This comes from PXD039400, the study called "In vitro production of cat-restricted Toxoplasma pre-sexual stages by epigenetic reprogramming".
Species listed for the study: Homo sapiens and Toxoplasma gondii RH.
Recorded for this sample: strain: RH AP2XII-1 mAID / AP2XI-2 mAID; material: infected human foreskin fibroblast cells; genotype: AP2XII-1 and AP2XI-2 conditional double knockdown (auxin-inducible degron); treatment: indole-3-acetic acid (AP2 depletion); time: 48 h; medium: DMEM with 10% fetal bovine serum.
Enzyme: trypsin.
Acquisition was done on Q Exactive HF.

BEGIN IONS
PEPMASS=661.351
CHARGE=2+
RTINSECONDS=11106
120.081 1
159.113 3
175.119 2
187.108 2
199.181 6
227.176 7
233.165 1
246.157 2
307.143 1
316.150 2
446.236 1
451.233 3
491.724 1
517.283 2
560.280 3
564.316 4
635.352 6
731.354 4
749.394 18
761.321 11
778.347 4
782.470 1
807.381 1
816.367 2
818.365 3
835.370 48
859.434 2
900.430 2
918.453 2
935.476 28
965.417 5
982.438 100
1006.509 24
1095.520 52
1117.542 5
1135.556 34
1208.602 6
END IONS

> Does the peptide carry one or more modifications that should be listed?
Yes. Modification(s): dioxidation on W6.

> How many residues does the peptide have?
A total of 11 residues.

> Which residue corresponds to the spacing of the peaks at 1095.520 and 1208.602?
A residue mass of 113.084, that of leucine or isoleucine (L/I), matches the observed gap of 113.082.

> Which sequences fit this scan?
LLIFGW(diox)NAEAR
Probability correct: 90%
Not ruled out: nothing close

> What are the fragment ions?
120.08 (F immonium); 175.12 (y1); 199.18 (a2); 227.18 (b2); 246.16 (y2); 446.24 (y4); 491.72 (y8^2); 560.28 (y5); 761.32 (y6-NH3); 778.35 (y6); 835.37 (y7); 859.43 (b7-NH3); 965.42 (y8-NH3); 982.44 (y8); 1095.52 (y9); 1208.60 (y10)